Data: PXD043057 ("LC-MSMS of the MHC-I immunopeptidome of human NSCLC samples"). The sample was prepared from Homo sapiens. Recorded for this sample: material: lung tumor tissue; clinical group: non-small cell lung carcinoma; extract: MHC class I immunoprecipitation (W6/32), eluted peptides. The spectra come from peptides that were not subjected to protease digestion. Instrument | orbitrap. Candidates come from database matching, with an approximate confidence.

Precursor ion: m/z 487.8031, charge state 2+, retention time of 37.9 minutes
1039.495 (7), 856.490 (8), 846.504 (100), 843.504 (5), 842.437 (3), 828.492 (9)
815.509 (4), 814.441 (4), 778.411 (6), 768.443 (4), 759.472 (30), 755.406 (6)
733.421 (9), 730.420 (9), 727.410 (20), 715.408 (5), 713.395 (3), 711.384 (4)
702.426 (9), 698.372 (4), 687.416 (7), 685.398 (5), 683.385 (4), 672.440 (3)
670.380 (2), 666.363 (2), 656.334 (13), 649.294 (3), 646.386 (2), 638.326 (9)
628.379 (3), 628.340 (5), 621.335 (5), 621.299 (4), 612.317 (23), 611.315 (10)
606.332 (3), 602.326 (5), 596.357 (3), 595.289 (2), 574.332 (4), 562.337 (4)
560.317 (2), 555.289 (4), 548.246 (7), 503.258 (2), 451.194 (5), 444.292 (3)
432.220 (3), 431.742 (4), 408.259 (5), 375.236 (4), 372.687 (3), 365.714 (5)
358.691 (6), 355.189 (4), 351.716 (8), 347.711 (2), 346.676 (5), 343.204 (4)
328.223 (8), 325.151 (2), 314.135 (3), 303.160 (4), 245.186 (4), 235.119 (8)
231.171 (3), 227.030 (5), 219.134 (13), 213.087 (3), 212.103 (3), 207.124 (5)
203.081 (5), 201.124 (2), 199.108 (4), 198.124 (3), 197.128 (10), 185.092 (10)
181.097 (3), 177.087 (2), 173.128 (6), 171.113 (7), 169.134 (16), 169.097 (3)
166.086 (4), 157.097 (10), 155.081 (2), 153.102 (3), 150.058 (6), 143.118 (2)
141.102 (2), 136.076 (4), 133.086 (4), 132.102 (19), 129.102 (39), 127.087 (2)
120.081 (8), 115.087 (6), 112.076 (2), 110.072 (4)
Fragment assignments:
y1	132.102
b2-H2O	198.124
b2-NH3	199.108
y2	245.186
b7 2+	365.714
internal SSTR	432.220
b5	560.317
y6	672.440
a7	702.426
b7-NH3	713.395
b7	730.420
y7	759.472
a8	815.509
y8-H2O	828.492
b8	843.504
y8	846.504
Call: KSSTRAVLL
Reliability: 85%
Alternatives: KSETRKLI 15%
Different peptides fit this precursor.
Elemental formula: C42H79N13O13
Monoisotopic mass: 973.5920 Da
Matched intensity: 31%
Protein: Myelin protein zero-like protein 2 (MPZL2, O60487)
Location: 4-12
Species: Homo sapiens
Observed mass: 973.592 Da
Order not fixed by the main ion series: T4-R5, A6-V7
Another precursor seems to contribute: TPSEPHPVL [z=2] - y2 231.171, y3 328.223, y5 562.337, b6 649.294, y7 778.411